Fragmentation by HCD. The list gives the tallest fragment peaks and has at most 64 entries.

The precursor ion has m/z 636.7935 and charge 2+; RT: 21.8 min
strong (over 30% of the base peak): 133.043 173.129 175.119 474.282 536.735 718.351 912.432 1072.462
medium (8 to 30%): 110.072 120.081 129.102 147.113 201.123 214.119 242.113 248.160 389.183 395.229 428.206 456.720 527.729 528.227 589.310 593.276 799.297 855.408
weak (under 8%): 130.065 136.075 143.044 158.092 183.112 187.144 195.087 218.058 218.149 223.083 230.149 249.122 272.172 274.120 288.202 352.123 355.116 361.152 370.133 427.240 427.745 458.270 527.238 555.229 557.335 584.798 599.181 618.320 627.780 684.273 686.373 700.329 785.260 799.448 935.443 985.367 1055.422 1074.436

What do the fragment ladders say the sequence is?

Precursor (2+) at m/z 636.7935: neutral mass 1271.572 Da.

Take water plus a proton (19.018) as the start and read the y series from the C-terminus:
y1 175.119: +156.101 = R
y2 288.202: +113.083 = L/I
y3 474.282: +186.080 = W
y4 589.310: +115.028 = D
y5 718.351: +129.041 = E
y6 855.408: +137.057 = H
y7 912.432: +57.024 = G
y8 1072.462: +160.030 = C(+57.02)
From the last y ion to the intact peptide (MH+): 200.12 = a mass that would fit L/I + S, or T + V

b ladder (N-terminus first), start = proton (1.007):
b2 201.123: +200.116 = a mass that would fit L/I + S, or T + V
b3 361.152: +160.029 = C(+57.02)
b5 555.229: +194.077 = a mass that would fit G + H
b6 684.273: +129.044 = E
b7 799.297: +115.024 = D
Step from the final b ion to the whole peptide (MH+ - H2O): 455.27 = a gap of unknown composition

The steps fix <gap 200.116>C[Carbamidomethyl]GHEDWLR, where a mass stands for residues that they leave open. L = Leu or Ile.

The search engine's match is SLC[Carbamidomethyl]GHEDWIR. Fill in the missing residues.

- SL: calculated 200.116, observed 200.116
The whole peptide comes to 1271.572 Da, against 1271.572 measured.

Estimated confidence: 99%
Explained peaks: 173.129 (a2); 536.735 (y8++); 912.432 (y7); 1072.462 (y8); 133.043 (imm. C(cam)); 175.119 (y1); 474.282 (y3); 718.351 (y5); 428.206 (y6++); 201.123 (b2); 855.408 (y6); 589.310 (y4); 110.072 (imm. H); 456.720 (y7++); 528.227 (y8-NH3++); 593.276 (y9++); 527.729 (y8-H2O++); 799.297 (b7); 527.238 (a5); 288.202 (y2); 627.780 (prec-H2O++); 555.229 (b5); 361.152 (b3); 1055.422 (y8-NH3); 218.058 (internal-C[Carbamidomethyl]G); 355.116 (internal-C[Carbamidomethyl]GH); 195.087 (internal-GH); 183.112 (b2-H2O); 158.092 (y1-NH3); 274.120 (internal-LC[Carbamidomethyl]); 684.273 (b6)